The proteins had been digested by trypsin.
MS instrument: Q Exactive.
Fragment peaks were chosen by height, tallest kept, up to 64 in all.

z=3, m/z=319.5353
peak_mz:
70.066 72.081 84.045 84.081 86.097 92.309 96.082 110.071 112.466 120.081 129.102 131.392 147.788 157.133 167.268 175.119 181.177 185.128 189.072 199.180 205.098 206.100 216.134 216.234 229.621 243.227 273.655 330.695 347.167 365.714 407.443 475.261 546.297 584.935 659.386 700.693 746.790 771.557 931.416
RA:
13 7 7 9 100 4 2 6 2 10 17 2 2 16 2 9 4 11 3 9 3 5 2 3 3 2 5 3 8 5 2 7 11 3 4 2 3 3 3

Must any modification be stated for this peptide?
No, there is none to report.

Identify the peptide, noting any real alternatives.
LLALAKGDR, very high, 99%

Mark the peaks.
175.12: y1; 347.17: y3; 475.26: y4; 546.30: y5; 273.66: y5 2+; 659.39: y6; 365.71: y7 2+; 229.62: y4-NH3 2+; 199.18: a2; 157.13: int LA-CO; 185.13: int LA; 84.08: imm K-NH3; 86.10: imm L/I

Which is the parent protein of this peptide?
Annexin A1 (Anxa1, P10107), residues 180 to 188.